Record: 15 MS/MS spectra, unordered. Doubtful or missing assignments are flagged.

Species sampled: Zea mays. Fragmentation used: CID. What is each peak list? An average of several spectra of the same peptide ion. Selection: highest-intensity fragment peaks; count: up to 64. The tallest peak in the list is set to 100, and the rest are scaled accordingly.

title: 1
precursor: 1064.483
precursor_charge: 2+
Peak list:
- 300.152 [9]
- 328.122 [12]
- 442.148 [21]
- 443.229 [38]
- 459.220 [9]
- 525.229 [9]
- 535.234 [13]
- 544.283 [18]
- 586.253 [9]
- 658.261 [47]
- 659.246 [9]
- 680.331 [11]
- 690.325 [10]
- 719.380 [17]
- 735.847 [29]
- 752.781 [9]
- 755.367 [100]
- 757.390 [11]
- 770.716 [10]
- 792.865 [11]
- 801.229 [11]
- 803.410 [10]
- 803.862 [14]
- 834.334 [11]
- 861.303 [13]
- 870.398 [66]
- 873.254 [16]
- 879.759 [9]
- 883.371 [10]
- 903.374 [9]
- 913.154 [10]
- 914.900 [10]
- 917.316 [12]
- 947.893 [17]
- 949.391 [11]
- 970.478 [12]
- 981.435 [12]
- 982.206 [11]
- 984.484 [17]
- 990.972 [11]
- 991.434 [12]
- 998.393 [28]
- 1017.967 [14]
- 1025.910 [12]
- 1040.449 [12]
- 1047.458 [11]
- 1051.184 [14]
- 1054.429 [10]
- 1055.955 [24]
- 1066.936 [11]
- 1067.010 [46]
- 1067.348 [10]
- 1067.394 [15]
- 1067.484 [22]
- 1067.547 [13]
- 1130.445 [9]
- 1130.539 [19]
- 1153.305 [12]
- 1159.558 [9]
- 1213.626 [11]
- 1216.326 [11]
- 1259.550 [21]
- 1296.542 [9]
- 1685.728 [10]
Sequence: AVEDENPQDFIDPNTPNGR
How sure: almost certain, 99%
Peaks accounted for: 300.152 (b(3)), 443.229 (y(4)), 544.283 (y(5)), 658.261 (b(6)), 735.847 (y(13)^2), 755.367 (y(7)), 792.865 (y(14)^2), 870.398 (y(8)), 883.371 (b(8)), 914.900 (y(16)^2), 998.393 (b(9)), 1055.955 (prec-NH3^2), 1130.539 (y(10)), 1685.728 (b(15))

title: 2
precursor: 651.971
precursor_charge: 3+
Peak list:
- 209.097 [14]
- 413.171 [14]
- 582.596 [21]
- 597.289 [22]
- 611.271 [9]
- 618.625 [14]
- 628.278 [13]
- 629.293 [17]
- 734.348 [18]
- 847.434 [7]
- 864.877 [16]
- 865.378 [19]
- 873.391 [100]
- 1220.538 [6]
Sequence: AHPAQENAQC[Carbamidomethyl]LHALHQE
How sure: highly likely, 90%
Peaks accounted for: 209.097 (b(2)), 413.171 (y(3)), 582.596 (y(15)^3), 597.289 (y(5)), 611.271 (int(PAQENA)), 628.278 (y(16)^3), 734.348 (y(6)), 847.434 (y(7)), 864.877 (y(15)-NH3^2), 865.378 (y(15)-NH3^2 13C), 873.391 (y(15)^2), 1220.538 (b(11))

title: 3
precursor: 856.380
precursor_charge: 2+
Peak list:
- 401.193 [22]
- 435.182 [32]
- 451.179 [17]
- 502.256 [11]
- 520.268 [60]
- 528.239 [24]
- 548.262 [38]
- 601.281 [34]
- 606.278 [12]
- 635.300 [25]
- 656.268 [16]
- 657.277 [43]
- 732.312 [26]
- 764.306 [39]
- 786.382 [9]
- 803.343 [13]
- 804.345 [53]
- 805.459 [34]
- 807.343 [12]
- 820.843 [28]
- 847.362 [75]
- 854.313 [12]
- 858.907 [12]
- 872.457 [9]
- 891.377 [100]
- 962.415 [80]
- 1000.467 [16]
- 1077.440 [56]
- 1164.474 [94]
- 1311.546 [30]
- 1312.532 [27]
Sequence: ALTDFSDASFEMYSK
How sure: almost certain, 99%
Peaks accounted for: 401.193 (b(4)), 435.182 (int(ASFE)), 451.179 (int(TDFS)), 520.268 (a(5)), 528.239 (y(4)), 548.262 (b(5)), 635.300 (b(6)), 656.268 (y(11)^2), 657.277 (y(5)), 732.312 (b(7)-H2O), 764.306 (y(13)^2), 803.343 (b(8)-H2O), 804.345 (y(6)), 820.843 (y(14)^2), 847.362 (prec-H2O^2), 891.377 (y(7)), 962.415 (y(8)), 1077.440 (y(9)), 1164.474 (y(10)), 1311.546 (y(11)), 1312.532 (y(11) 13C)

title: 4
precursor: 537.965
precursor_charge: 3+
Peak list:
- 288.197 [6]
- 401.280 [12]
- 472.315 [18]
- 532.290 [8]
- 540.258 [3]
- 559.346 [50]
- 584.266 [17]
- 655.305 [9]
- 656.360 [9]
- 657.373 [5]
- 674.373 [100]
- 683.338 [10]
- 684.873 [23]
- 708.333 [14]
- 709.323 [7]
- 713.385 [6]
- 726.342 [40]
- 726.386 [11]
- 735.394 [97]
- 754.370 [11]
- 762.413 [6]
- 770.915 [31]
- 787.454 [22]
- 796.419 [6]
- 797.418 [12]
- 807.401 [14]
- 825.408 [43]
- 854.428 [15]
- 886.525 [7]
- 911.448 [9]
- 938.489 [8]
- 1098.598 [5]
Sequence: AATNRPDVLDSALLR
How sure: almost certain, 99%
Peaks accounted for: 288.197 (y(2)), 401.280 (y(3)), 472.315 (y(4)), 540.258 (int(PDVLD)), 559.346 (y(5)), 656.360 (y(6)-H2O), 657.373 (y(6)-H2O 13C), 674.373 (y(6)), 684.873 (y(12)^2), 708.333 (b(7)-H2O), 726.342 (b(7)), 726.386 (y(13)-H2O^2), 735.394 (y(13)^2), 770.915 (y(14)^2), 787.454 (y(7)), 797.418 (a(8)), 807.401 (b(8)-H2O), 825.408 (b(8)), 886.525 (y(8)), 938.489 (b(9)), 1098.598 (y(10))

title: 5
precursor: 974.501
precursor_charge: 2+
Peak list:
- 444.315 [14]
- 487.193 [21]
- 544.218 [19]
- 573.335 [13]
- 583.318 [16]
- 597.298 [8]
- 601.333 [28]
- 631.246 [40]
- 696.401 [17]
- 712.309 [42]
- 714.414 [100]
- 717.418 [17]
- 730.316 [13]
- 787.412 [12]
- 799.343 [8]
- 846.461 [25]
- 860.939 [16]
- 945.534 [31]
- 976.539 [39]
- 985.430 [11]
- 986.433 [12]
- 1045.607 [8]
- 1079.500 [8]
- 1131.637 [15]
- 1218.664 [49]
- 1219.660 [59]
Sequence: DLEEGSVSSVVEC[Carbamidomethyl]LLALK
How sure: almost certain, 99%
Peaks accounted for: 444.315 (y(4)), 487.193 (b(4)), 544.218 (b(5)), 601.333 (y(11)-NH3^2), 631.246 (b(6)), 712.309 (b(7)-H2O), 717.418 (y(6)), 730.316 (b(7)), 787.412 (y(15)-NH3^2), 799.343 (b(8)-H2O), 846.461 (y(7)), 945.534 (y(8)), 985.430 (b(10)-H2O), 986.433 (b(10)-H2O 13C), 1131.637 (y(10)), 1218.664 (y(11)), 1219.660 (y(11) 13C)

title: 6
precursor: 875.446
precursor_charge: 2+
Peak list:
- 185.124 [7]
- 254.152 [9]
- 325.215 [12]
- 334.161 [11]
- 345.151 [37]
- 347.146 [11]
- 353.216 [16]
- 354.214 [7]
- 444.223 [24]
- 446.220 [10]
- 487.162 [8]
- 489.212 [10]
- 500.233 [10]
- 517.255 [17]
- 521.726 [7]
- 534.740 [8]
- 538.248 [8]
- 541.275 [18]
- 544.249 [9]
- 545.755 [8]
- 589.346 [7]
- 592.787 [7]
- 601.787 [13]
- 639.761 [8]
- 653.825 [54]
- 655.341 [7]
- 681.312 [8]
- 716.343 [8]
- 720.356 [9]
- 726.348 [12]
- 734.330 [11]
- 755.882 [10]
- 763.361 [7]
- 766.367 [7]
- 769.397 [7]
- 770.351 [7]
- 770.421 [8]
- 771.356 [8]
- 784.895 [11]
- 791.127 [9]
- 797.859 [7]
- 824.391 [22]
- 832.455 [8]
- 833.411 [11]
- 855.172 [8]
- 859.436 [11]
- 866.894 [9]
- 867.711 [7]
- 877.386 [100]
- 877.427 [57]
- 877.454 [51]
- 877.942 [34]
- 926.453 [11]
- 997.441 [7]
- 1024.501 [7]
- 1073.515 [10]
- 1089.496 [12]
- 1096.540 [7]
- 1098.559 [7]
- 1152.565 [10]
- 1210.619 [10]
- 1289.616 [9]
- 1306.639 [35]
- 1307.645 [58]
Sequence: ALC[Carbamidomethyl]VPGGATVFSNTDLK
How sure: almost certain, 99%
Peaks accounted for: 185.124 (b(2)), 345.151 (b(3)), 444.223 (b(4)), 541.275 (b(5)), 653.825 (y(13)^2), 726.348 (b(8)), 824.391 (y(7)), 866.894 (prec-NH3^2), 926.453 (b(10)), 1024.501 (y(9)), 1073.515 (b(11)), 1152.565 (y(11)), 1289.616 (y(13)-NH3), 1306.639 (y(13))

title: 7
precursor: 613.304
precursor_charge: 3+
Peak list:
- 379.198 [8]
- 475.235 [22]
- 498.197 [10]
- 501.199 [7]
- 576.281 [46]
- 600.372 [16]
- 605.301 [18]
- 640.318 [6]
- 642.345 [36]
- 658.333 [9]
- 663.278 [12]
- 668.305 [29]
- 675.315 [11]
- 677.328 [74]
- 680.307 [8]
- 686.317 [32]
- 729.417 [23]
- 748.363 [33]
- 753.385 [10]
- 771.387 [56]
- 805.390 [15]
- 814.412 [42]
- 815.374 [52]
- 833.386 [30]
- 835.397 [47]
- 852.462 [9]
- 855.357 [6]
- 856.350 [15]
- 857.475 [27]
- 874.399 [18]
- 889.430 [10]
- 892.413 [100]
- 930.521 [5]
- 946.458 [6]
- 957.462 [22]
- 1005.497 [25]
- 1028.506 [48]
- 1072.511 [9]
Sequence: AVHAYGSFLGSATTYHR
How sure: almost certain, 99%
Peaks accounted for: 379.198 (b(4)), 475.235 (y(3)), 576.281 (y(4)), 668.305 (b(7)-H2O), 677.328 (y(5)), 686.317 (b(7)), 748.363 (y(6)), 805.390 (a(8)), 815.374 (b(8)-H2O), 833.386 (b(8)), 835.397 (y(7)), 874.399 (y(8)-H2O), 892.413 (y(8)), 946.458 (b(9)), 1005.497 (y(9)), 1072.511 (b(11)-H2O)

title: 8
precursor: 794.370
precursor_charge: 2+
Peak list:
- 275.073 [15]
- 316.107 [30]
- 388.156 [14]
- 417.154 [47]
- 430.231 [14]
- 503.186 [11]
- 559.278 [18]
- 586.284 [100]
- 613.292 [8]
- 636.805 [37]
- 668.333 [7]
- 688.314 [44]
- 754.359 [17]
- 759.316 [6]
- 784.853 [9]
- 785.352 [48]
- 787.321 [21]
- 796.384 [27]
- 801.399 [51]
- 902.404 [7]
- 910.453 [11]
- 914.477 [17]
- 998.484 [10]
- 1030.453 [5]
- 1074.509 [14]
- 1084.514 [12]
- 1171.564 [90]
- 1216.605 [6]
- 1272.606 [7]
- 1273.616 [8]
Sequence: DAETPC[Carbamidomethyl]IIEEGPTR
How sure: almost certain, 99%
Peaks accounted for: 316.107 (b(3)), 417.154 (b(4)), 430.231 (y(4)), 559.278 (y(5)), 586.284 (y(10)^2), 613.292 (int(PC[Carbamidomethyl]IIE)), 636.805 (y(11)^2), 688.314 (y(6)), 759.316 (a(7)), 785.352 (prec-H2O^2), 787.321 (b(7)), 801.399 (y(7)), 914.477 (y(8)), 1074.509 (y(9)), 1171.564 (y(10)), 1272.606 (y(11)), 1273.616 (y(11) 13C)

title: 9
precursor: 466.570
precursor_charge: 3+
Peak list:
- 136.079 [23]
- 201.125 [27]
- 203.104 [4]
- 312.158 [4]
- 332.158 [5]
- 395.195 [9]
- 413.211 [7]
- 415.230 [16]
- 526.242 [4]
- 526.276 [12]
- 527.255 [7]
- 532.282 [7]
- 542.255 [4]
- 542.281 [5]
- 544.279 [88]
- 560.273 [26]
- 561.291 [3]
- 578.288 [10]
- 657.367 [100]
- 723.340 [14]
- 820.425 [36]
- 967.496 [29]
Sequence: DLTTFYLENGPK
How sure: highly likely, 90%
Peaks accounted for: 136.079 (immonium Y), 201.125 (a(2)), 203.104 (int(TT)), 312.158 (b(3)-H2O), 413.211 (b(4)-H2O), 415.230 (y(4)), 526.276 (y(5)-H2O), 527.255 (y(5)-NH3), 544.279 (y(5)), 560.273 (b(5)-H2O), 578.288 (b(5)), 657.367 (y(6)), 723.340 (b(6)-H2O), 820.425 (y(7)), 967.496 (y(8))

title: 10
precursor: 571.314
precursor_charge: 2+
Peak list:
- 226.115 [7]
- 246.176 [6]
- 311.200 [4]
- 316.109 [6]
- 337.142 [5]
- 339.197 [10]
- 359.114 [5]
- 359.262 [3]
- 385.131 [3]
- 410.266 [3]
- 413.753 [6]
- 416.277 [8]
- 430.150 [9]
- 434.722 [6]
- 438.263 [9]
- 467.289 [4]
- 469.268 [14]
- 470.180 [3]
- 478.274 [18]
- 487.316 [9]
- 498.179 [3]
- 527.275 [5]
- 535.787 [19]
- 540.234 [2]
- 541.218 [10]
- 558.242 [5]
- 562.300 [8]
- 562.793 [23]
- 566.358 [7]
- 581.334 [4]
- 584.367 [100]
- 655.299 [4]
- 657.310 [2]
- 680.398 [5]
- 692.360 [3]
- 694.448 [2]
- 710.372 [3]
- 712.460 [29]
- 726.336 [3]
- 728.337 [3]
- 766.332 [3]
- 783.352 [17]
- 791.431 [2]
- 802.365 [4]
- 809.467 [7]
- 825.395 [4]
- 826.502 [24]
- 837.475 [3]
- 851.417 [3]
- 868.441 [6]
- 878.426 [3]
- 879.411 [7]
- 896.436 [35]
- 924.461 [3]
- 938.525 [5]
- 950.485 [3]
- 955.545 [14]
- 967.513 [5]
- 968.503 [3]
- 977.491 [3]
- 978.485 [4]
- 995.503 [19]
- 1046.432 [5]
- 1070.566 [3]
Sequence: ADENKPAGLVK
How sure: almost certain, 99%
Peaks accounted for: 226.115 (int(PAG)), 246.176 (y(2)), 316.109 (b(3)), 339.197 (int(PAGL)), 359.114 (int(DEN)), 359.262 (y(3)), 413.753 (y(8)^2), 416.277 (y(4)), 430.150 (b(4)), 438.263 (int(PAGLV)), 469.268 (y(9)-H2O^2), 478.274 (y(9)^2), 487.316 (y(5)), 527.275 (y(10)-NH3^2), 535.787 (y(10)^2), 540.234 (b(5)-H2O), 541.218 (b(5)-NH3), 558.242 (b(5)), 562.300 (prec-H2O^2), 562.793 (prec-NH3^2), 584.367 (y(6)), 655.299 (b(6)), 712.460 (y(7)), 726.336 (b(7)), 766.332 (b(8)-NH3), 783.352 (b(8)), 809.467 (y(8)-NH3), 826.502 (y(8)), 868.441 (a(9)), 878.426 (b(9)-H2O), 879.411 (b(9)-NH3), 896.436 (b(9)), 938.525 (y(9)-NH3), 955.545 (y(9)), 967.513 (a(10)), 968.503 (a(10) 13C), 977.491 (b(10)-H2O), 978.485 (b(10)-NH3), 995.503 (b(10)), 1070.566 (y(10))

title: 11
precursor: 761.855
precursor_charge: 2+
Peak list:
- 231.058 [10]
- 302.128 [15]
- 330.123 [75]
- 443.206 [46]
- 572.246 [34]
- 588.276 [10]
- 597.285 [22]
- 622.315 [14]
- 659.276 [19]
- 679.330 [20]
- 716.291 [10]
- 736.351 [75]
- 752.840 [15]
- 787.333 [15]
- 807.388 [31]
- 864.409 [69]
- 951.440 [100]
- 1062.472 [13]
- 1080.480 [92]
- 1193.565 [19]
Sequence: DDVIESGAGGGEFAAK
How sure: almost certain, 99%
Peaks accounted for: 231.058 (b(2)), 302.128 (a(3)), 330.123 (b(3)), 443.206 (b(4)), 572.246 (b(5)), 588.276 (y(13)-H2O^2), 597.285 (y(13)^2), 622.315 (y(6)), 659.276 (b(6)), 679.330 (y(7)), 716.291 (b(7)), 736.351 (y(8)), 752.840 (prec-H2O^2), 787.333 (b(8)), 807.388 (y(9)), 864.409 (y(10)), 951.440 (y(11)), 1062.472 (y(12)-H2O), 1080.480 (y(12)), 1193.565 (y(13))

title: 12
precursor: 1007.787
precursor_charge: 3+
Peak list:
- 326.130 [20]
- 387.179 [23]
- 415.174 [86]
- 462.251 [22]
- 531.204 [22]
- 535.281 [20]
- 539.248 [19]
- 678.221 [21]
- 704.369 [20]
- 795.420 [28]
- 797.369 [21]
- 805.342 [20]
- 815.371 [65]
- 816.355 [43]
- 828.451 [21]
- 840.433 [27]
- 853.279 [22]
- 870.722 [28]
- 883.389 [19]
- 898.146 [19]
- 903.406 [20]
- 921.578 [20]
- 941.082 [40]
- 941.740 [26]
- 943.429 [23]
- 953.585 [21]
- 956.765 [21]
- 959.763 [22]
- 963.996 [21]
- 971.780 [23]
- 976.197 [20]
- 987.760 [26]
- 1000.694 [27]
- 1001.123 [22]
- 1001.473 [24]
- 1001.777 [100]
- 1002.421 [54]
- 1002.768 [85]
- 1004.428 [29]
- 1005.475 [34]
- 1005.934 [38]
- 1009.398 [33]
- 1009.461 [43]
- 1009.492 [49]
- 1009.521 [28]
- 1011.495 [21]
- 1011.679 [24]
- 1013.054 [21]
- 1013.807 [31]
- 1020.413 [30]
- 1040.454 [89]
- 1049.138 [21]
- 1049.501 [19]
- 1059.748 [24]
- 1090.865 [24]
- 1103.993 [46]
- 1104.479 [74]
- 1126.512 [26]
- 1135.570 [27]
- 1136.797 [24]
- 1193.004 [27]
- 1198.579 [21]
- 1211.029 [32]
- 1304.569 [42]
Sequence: AEDVGETLQASGTC[Carbamidomethyl]AFEDC[Carbamidomethyl]HWLNIAAR
How sure: about even, 60%
Peaks accounted for: 387.179 (a(4)), 415.174 (b(4)), 797.369 (b(8)-H2O), 815.371 (b(8)), 941.082 (y(25)^3), 943.429 (b(9)), 1001.777 (prec-H2O^3), 1004.428 (y(17)^2), 1103.993 (y(19)^2), 1104.479 (y(19)^2 13C), 1211.029 (y(21)^2)

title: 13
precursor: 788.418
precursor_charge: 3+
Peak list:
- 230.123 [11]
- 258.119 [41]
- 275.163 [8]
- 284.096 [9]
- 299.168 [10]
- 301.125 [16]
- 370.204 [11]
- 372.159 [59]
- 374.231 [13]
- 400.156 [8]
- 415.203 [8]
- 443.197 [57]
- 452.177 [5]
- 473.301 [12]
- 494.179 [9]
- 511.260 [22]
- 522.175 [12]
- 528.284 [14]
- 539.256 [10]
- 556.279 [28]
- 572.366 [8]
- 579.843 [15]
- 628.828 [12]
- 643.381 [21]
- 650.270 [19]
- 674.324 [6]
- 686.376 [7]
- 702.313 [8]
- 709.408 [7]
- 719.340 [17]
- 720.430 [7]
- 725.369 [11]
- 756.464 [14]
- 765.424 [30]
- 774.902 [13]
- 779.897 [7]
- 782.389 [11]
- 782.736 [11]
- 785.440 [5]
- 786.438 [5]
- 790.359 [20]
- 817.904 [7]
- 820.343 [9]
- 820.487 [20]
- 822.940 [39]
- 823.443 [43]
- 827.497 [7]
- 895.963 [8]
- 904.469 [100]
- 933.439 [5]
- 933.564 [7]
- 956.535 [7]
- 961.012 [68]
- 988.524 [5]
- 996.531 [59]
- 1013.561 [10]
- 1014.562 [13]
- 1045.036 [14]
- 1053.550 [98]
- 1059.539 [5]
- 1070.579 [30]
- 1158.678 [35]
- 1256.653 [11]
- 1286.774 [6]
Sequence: AWNALYDNEKPQITFVVVQK
How sure: almost certain, 99%
Peaks accounted for: 230.123 (a(2)), 258.119 (b(2)), 275.163 (y(2)), 299.168 (int(NAL)), 301.125 (int(WN)), 372.159 (b(3)), 374.231 (y(3)), 415.203 (a(4)), 443.197 (b(4)), 473.301 (y(4)), 522.175 (int(YDNE)), 528.284 (a(5)), 539.256 (b(5)-NH3), 556.279 (b(5)), 572.366 (y(5)), 579.843 (y(10)^2), 686.376 (int(PQITFV)), 702.313 (b(6)-NH3), 719.340 (b(6)), 765.424 (y(13)^2), 782.389 (prec-H2O^3), 782.736 (prec-NH3^3), 820.487 (y(7)), 822.940 (y(14)^2), 823.443 (y(14)^2 13C), 895.963 (y(15)-NH3^2), 904.469 (y(15)^2), 933.564 (y(8)), 961.012 (y(16)^2), 996.531 (y(17)^2), 1045.036 (b(18)^2), 1053.550 (y(18)^2), 1158.678 (y(10)), 1286.774 (y(11))

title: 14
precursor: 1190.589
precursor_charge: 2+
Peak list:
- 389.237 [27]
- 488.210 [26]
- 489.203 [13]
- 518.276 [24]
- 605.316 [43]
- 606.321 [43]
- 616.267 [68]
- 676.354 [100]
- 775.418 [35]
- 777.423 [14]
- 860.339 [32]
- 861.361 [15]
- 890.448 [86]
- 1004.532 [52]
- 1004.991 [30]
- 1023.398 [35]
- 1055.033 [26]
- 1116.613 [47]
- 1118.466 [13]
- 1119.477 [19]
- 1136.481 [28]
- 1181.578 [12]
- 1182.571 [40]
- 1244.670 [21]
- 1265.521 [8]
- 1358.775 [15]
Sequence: C[Carbamidomethyl]LVDGADEYLQLLDVASETIR
How sure: almost certain, 99%
Peaks accounted for: 488.210 (b(4)), 605.316 (y(5)), 616.267 (b(6)), 676.354 (y(6)), 775.418 (y(7)), 860.339 (b(8)), 890.448 (y(8)), 1023.398 (b(9)), 1116.613 (y(10)), 1118.466 (b(10)-H2O), 1136.481 (b(10)), 1181.578 (prec-H2O^2), 1244.670 (y(11))

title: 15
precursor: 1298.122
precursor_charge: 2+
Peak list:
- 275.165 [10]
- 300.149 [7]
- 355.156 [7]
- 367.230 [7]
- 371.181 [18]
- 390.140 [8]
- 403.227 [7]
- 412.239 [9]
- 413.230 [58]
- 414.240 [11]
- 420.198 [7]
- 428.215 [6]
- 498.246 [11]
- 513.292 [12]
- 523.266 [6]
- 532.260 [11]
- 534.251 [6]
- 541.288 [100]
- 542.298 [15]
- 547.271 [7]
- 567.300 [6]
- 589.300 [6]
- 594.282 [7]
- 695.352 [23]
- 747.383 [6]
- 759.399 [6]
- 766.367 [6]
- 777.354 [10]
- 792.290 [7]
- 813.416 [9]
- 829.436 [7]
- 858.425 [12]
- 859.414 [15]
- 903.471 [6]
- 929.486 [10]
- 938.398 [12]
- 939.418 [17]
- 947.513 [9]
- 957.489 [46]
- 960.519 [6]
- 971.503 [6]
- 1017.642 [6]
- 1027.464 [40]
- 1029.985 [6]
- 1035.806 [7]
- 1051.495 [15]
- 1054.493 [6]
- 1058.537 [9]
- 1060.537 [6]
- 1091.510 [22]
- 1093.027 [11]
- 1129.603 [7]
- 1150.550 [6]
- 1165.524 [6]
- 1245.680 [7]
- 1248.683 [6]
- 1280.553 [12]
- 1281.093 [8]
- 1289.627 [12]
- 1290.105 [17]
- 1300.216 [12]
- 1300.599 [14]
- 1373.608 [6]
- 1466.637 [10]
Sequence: AVELQPGYVTAWN[Deamidated]NLGDAYEQQK
How sure: highly likely, 85%
Runners-up: AVELQPGYVTAWNN[Deamidated]LGDAYEQQK (less likely, 15%)
Peaks accounted for, taking the likeliest candidate: 275.165 (y(2)), 300.149 (b(3)), 371.181 (int(ELQ)), 403.227 (y(3)), 413.230 (b(4)), 414.240 (b(4) 13C), 513.292 (a(5)), 523.266 (b(5)-H2O), 532.260 (y(4)), 541.288 (b(5)), 542.298 (b(5) 13C), 695.352 (b(7)), 766.367 (y(6)), 858.425 (b(8)), 929.486 (a(9)), 938.398 (y(8)), 957.489 (b(9)), 1051.495 (y(9)), 1058.537 (b(10)), 1129.603 (b(11)), 1165.524 (y(10)), 1280.553 (y(11)), 1289.627 (prec-NH3^2), 1466.637 (y(12))